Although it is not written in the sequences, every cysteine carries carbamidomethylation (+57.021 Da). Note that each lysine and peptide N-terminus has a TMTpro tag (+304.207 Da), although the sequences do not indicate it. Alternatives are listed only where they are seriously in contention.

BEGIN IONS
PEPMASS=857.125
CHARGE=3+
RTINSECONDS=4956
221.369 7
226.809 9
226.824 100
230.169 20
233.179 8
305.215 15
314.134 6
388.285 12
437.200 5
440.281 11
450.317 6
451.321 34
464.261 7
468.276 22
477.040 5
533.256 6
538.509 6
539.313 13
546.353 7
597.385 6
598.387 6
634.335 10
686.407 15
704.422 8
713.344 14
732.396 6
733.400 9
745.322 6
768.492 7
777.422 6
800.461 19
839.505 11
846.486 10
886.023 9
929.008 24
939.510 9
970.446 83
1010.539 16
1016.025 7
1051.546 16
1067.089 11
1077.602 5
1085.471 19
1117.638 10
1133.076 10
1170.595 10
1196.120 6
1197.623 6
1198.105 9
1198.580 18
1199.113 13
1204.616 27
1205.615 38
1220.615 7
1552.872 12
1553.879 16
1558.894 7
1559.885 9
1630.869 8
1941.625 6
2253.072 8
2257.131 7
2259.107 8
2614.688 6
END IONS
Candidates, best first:
* YAGTELKLDGAEYLMMR - very high
Modified residues: only the fixed ones
Calculated mass: 2568.3577 Da
Matched intensity: 36%
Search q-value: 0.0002
Stretches of unproven order: G3-L6, G10-E12, M15-R17
Annotation: 437.200 -> y3 | 713.344 -> y5 | 970.446 -> y8 | 1085.471 -> y9 | 1630.869 -> y11 | 1016.025 -> y15++ | 1051.546 -> y16++ | 468.276 -> b1 | 539.313 -> b2 | 939.510 -> b6 | 686.407 -> b7++ | 800.461 -> b9++ | 929.008 -> b12++ | 1010.539 -> b13++ | 1067.089 -> b14++ | 533.256 -> y4-NH3 | 440.281 -> a1 | 305.215 -> whole tag

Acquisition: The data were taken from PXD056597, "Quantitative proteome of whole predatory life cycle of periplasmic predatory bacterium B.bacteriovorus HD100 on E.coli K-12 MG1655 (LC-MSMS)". Sample origin: Bdellovibrio bacteriovorus HD100. Cell pellets boiled in SDS/DTT, SP3 cleanup, trypsin digestion, TMTpro 18-plex labelling with pooled reference, high-pH reversed-phase prefractionation into 9 pools, nano-LC C18 DDA on Orbitrap with HCD. Experimental condition: strain: HD100 and K-12 MG1655; material: cell pellet; genotype: wild type; medium: Ca/HEPES buffer. Digestion was done with trypsin. Spectrometer: Orbitrap Fusion Lumos.